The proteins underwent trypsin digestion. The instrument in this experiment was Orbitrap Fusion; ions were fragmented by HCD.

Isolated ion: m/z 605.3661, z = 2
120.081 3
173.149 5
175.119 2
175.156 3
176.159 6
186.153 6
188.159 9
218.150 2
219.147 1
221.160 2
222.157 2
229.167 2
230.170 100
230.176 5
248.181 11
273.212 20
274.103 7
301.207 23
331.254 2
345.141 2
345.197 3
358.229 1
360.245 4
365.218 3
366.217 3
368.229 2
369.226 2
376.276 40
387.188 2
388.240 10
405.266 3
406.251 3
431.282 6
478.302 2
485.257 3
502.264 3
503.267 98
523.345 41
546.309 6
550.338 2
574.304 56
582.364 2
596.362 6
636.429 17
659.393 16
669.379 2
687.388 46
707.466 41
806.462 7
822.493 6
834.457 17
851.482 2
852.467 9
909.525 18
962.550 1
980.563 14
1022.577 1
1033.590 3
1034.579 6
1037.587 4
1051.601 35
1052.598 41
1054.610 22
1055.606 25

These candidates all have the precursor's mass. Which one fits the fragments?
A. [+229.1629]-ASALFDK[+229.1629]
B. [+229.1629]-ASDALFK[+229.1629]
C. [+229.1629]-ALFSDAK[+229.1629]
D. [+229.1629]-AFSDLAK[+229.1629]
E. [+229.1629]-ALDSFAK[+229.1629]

Answer B: [+229.1629]-ASDALFK[+229.1629]. b and y ions matched to peaks: 6 for A, 12 for B, 4 for C, 4 for D and 4 for E.

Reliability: very high, 99%
Peaks accounted for:
  120.081 imm F
  230.170 intact tag
  273.212 a1
  274.103 internal SDA
  301.207 b1
  360.245 a2
  376.276 y1
  387.188 internal SDAL
  388.240 b2
  485.257 b3-18
  503.267 b3
  523.345 y2
  546.309 a4
  574.304 b4
  596.362 precursor-18^2+
  636.429 y3
  659.393 a5
  669.379 b5-18
  687.388 b5
  707.466 y4
  806.462 a6
  822.493 y5
  834.457 b6
  909.525 y6